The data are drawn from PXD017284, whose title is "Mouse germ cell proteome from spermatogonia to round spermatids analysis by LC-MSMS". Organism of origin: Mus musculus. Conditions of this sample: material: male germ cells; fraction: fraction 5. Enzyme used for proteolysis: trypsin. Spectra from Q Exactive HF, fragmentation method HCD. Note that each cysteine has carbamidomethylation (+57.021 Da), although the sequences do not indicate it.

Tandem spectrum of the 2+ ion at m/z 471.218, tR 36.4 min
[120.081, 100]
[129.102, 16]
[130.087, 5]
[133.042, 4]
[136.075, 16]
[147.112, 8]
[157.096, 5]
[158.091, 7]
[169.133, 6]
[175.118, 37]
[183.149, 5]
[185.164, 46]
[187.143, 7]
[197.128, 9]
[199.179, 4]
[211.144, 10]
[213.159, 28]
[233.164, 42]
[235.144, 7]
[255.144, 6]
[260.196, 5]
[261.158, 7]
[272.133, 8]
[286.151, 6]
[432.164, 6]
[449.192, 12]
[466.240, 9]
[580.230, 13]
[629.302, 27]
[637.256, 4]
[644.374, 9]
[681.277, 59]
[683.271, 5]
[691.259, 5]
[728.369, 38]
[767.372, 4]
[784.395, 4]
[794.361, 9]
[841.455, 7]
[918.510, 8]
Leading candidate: FLTMCNR
Confidence in the match: 0.99
Modifications: only the fixed ones; Monoisotopic mass: 940.4259 Da; From protein: FAS-associated factor 1 (Faf1, P54731); Residues: 423-429; Taxon: Mus musculus; Stretches of unproven order: C5-N6
Ion assignments: y1 +R = 175.118; y3 +CN = 449.192; y4 +M = 580.230; y5 +T = 681.277; y6 +L = 794.361; b2 +FL = 261.158; y1-NH3 = 158.091; y2-NH3 = 272.133; y3-NH3 = 432.164; a2 = 233.164; immonium F = 120.081; immonium C(cam) = 133.042